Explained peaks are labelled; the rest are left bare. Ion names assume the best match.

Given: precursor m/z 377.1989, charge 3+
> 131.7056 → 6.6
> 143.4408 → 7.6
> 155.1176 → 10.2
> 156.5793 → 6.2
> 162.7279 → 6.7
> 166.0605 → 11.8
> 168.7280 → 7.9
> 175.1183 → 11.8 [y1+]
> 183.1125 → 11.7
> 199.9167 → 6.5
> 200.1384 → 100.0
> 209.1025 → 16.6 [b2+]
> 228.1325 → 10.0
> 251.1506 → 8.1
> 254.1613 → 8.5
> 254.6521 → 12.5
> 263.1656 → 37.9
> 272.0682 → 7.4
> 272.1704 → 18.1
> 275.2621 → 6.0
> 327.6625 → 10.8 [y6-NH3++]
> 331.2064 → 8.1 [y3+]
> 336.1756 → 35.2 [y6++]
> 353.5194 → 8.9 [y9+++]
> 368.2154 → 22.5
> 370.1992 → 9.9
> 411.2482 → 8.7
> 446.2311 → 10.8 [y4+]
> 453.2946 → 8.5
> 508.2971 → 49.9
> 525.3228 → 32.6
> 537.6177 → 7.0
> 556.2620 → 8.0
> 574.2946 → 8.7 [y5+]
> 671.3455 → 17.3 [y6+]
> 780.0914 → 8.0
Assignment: AHIHPQDVGR
Est. probability: 0.99
Modifications: none; Error: -3.5 ppm; Share of listed intensity explained: 23%; Backbone bonds with an ion: 7 of 9; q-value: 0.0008; Species: Nitrososphaera viennensis; Residues the ladder does not order: I3-H4, V8-G9

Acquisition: The sample comes from Nitrososphaera viennensis EN76. The sample: strain: EN76; material: membrane protein complex (ammonia monooxygenase band); treatment: DSSO cross-linking; medium: freshwater medium with ammonium chloride and pyruvate, continuous culture; extract: DDM membrane extract, BN-PAGE band 7. Proteins were proteolysed with trypsin. The peptide ions were fragmented by HCD; the mass spectrometer was Q Exactive HF.